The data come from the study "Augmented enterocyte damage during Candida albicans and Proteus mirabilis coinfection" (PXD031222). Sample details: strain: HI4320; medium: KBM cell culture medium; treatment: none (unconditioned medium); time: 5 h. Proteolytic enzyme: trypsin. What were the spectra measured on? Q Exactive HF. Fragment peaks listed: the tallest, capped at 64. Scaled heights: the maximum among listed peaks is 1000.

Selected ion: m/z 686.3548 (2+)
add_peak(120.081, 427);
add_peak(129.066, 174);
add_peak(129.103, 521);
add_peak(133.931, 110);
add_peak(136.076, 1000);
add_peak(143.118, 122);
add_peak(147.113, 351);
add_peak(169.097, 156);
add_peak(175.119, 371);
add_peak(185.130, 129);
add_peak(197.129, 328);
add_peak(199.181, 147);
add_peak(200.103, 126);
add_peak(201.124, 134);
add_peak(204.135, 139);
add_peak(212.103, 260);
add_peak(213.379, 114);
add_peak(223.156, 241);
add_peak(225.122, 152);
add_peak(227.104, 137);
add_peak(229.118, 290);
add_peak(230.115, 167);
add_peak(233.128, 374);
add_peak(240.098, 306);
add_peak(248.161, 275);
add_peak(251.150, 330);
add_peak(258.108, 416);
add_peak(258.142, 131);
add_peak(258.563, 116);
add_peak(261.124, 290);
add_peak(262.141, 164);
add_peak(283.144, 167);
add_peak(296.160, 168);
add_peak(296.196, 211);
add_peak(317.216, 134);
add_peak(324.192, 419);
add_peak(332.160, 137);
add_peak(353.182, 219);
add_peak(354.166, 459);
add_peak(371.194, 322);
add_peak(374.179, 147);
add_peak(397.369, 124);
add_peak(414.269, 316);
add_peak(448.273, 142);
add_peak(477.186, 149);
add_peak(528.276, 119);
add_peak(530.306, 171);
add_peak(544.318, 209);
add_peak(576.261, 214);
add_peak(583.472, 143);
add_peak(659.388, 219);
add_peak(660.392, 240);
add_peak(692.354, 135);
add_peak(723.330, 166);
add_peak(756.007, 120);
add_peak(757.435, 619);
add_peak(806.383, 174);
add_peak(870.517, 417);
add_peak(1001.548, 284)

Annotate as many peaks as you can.
m/z 129.103: y1-H2O+
m/z 147.113: y1+
m/z 197.129: a2+
m/z 225.122: b2+
m/z 248.161: y2+
m/z 296.196: a3+
m/z 324.192: b3+
m/z 448.273: y4+
m/z 692.354: y6+
m/z 806.383: y7+

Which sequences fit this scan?
[-17.0265]-QLVELNDETVTK [99%]
Probable co-eluting peptide: QELMLAGVIAGNR [z=2] - y1+ 175.119, b2+ 258.108, b3+ 371.194, y5+ 530.306, y8+ 757.435, y9+ 870.517